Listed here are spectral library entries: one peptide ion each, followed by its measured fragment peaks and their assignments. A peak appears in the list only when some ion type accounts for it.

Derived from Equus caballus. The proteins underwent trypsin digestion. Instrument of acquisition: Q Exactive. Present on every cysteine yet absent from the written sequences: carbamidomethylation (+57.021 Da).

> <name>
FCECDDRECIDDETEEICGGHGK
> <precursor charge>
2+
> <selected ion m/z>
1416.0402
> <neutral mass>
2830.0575
167.093(24) GH-CO internal | 195.088(66) GH internal | 204.134(37) y2 | 252.109(29) GGH internal | 341.193(74) y3 |
398.215(33) y4 | 412.140(20) CGGH internal | 455.237(76) y5 | 615.266(100) y6 | 728.352(36) y7 |
857.392(27) y8 | 986.431(22) y9 | 1087.482(19) y10 | 1198.508(25) y11-H2O | 1216.520(25) y11 |
1331.553(37) y12 | 1446.571(17) y13 | 1500.523(63) b11 | 1615.551(66) b12 | 1744.589(16) b13 |
2103.718(35) b16
Conf.: very strong, 99%

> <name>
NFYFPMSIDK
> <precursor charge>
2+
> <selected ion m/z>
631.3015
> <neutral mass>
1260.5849
130.087(16) y1-NH3 | 136.076(91) immonium Y | 147.113(32) y1 | 201.106(7) PM-CO internal | 201.123(12) SI internal |
229.101(13) PM internal | 234.124(100) a2 | 262.119(21) b2 | 262.139(31) y2 | 298.122(12) PMS-H2O internal |
316.132(24) PMS internal | 357.214(13) y3-H2O | 425.182(22) b3 | 462.256(22) y4 | 544.243(8) PMSID internal |
690.351(42) y6 | 837.417(16) y7
Conf.: very strong, 99%

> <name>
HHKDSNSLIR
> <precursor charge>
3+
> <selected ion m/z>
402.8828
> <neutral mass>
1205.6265
158.092(10) y1-NH3 | 173.128(7) SL-CO internal | 175.119(100) y1 | 201.124(6) SL internal | 247.130(4) a2 |
266.162(4) HK internal | 271.176(8) y2-NH3 | 275.125(19) b2 | 288.203(35) y2 | 488.320(23) y4 |
602.360(2) y5 | 605.277(4) b5 | 689.394(4) y6 | 804.420(6) y7
Conf.: very strong, 99%

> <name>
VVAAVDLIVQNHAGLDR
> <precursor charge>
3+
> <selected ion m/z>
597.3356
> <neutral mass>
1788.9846
158.093(4) y1-NH3 | 171.149(100) a2 | 175.119(31) y1 | 199.144(61) b2 | 242.150(16) VAA internal |
270.182(24) b3 | 286.140(20) AVD internal | 290.146(4) y2 | 313.224(6) a4 | 328.187(16) VDL internal |
341.219(9) b4 | 342.202(12) DLI internal | 357.177(17) AAVD internal | 441.271(4) VDLI internal | 460.252(16) y4 |
531.289(20) y5 | 668.348(15) y6 | 765.364(3) y7-NH3 | 782.390(23) y7 | 892.440(4) y8-H2O |
893.423(9) y8-NH3 | 910.451(29) y8 | 992.500(6) y9-NH3 | 1009.519(50) y9 | 1122.601(17) y10 |
1235.683(5) y11 | 1350.717(7) y12
Conf.: very strong, 99%